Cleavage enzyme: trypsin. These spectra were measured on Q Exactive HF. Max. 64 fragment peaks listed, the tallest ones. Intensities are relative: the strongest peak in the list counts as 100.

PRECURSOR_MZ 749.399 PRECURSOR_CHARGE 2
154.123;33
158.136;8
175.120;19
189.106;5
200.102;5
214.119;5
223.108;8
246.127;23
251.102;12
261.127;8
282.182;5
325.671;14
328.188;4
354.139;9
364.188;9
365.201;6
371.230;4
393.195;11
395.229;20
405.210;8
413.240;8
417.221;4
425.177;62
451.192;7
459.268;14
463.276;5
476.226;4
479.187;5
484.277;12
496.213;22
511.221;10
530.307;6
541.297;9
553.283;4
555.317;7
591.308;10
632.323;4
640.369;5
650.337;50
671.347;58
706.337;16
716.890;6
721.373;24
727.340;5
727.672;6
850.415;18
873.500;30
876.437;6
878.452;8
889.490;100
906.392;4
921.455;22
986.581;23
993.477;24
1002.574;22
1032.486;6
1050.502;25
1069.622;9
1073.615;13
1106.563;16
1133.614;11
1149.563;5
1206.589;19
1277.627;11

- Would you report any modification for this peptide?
  Yes, report cyclisation to pyroglutamate on the N-terminus.

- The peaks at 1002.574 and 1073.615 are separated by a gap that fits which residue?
  The difference is 71.041, which corresponds to alanine (A), residue mass 71.037.

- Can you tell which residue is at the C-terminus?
  R (arginine).

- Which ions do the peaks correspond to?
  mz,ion
175.120,y1+
417.221,y4+
530.307,y5+
889.490,y8+
1002.574,y9+
1073.615,y10+
354.139,b4+
425.177,b5+
496.213,b6+
479.187,b6-NH3+
282.182,internal ALP

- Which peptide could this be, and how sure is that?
  1. [-17.0265]-QGANAALPYVLANGR (confidence 0.99)